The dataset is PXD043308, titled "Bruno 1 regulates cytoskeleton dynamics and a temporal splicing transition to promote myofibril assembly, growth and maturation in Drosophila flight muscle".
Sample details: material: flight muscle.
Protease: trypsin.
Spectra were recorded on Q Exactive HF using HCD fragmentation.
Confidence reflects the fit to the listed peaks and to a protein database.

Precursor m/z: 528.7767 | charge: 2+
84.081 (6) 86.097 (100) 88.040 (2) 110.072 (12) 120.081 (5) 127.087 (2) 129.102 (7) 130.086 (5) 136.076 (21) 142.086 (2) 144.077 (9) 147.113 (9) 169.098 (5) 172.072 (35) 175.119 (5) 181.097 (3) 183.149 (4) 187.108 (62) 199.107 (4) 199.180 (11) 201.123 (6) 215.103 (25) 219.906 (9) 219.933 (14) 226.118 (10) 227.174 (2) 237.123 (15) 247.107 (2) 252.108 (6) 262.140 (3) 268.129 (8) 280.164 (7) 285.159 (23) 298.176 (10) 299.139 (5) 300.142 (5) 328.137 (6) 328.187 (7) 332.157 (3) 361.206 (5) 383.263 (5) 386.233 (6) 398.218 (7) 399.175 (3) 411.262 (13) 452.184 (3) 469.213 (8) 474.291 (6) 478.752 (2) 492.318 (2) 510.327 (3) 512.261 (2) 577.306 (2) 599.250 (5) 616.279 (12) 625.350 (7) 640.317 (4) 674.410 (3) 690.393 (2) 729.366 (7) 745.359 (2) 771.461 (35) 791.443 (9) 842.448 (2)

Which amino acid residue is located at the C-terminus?
Alanine [A].

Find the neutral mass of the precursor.
First m/z − 1.00728, then × 2: 1055.539 Da.

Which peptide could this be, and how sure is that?
DVIIFHNQA (99%)

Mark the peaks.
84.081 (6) [?] 86.097 (100) [imm. L/I] 88.040 (2) [a1] 110.072 (12) [imm. H] 120.081 (5) [imm. F] 127.087 (2) [?] 129.102 (7) [?] 130.086 (5) [?] 136.076 (21) [?] 142.086 (2) [?] 144.077 (9) [?] 147.113 (9) [?] 169.098 (5) [?] 172.072 (35) [?] 175.119 (5) [?] 181.097 (3) [?] 183.149 (4) [?] 187.108 (62) [a2] 199.107 (4) [?] 199.180 (11) [int. II-CO] 201.123 (6) [?] 215.103 (25) [b2] 219.906 (9) [?] 219.933 (14) [?] 226.118 (10) [?] 227.174 (2) [int. II] 237.123 (15) [?] 247.107 (2) [?] 252.108 (6) [int. HN] 262.140 (3) [?] 268.129 (8) [?] 280.164 (7) [?] 285.159 (23) [?] 298.176 (10) [?] 299.139 (5) [?] 300.142 (5) [?] 328.137 (6) [?] 328.187 (7) [b3] 332.157 (3) [y3] 361.206 (5) [?] 383.263 (5) [?] 386.233 (6) [?] 398.218 (7) [int. IFH] 399.175 (3) [int. FHN] 411.262 (13) [?] 452.184 (3) [y4-NH3] 469.213 (8) [y4] 474.291 (6) [?] 478.752 (2) [?] 492.318 (2) [?] 510.327 (3) [?] 512.261 (2) [int. IFHN] 577.306 (2) [?] 599.250 (5) [y5-NH3] 616.279 (12) [y5] 625.350 (7) [?] 640.317 (4) [?] 674.410 (3) [?] 690.393 (2) [?] 729.366 (7) [y6] 745.359 (2) [?] 771.461 (35) [?] 791.443 (9) [?] 842.448 (2) [y7]
Looks chimeric with: NGIPTVLVDK [z=2] - 147.113 = y1 | 172.072 = b2 | 262.140 = y2 | 361.206 = y3 | 474.291 = y4 | 674.410 = y6 | 771.461 = y7